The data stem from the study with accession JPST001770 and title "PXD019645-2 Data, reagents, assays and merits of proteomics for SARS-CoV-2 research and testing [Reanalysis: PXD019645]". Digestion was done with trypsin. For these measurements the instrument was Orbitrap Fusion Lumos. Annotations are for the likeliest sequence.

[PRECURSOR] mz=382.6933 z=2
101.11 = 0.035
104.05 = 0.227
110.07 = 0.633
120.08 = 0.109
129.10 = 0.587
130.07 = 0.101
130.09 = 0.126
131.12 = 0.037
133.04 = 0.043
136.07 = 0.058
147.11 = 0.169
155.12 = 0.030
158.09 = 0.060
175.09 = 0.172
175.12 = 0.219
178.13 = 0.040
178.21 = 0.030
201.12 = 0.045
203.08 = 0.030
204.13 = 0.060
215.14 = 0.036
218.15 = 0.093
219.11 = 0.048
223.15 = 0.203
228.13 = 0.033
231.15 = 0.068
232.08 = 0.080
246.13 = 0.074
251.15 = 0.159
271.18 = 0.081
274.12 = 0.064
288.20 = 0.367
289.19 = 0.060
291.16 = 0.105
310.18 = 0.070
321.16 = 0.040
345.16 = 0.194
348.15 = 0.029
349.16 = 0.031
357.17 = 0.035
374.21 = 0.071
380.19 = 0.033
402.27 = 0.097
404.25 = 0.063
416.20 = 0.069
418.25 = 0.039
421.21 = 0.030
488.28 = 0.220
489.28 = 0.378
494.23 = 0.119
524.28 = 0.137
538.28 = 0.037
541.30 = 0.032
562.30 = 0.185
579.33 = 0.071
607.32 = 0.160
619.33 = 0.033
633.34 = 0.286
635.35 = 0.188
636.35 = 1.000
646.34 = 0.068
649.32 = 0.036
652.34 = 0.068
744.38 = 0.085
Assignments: 147.11 (y1), 218.15 (y2), 289.19 (y3), 402.27 (y4), 562.30 (y5), 633.34 (y6), 203.08 (b2), 129.10 (y1-18), 130.09 (y1-17), 201.12 (y2-17), 271.18 (y3-18), 175.09 (a2), 101.11 (imm. K), 104.05 (imm. M), 133.04 (imm. C(cam))
Proposed sequence: MAC[Carbamidomethyl]LAAK [high]
Mods: carbamidomethylation on C3
Elemental formula: C31H57N9O9S2
Calculated monoisotopic mass: 763.3721 Da
Explained intensity: 27%
Bonds covered: 6 of 6
Probable second peptide in the scan: HIENIHLSGK (3+), giving 204.13 (y2), 251.15 (b2), 291.16 (y3), 380.19 (b3), 404.25 (y4), 494.23 (b4), 607.32 (b5), 744.38 (b6)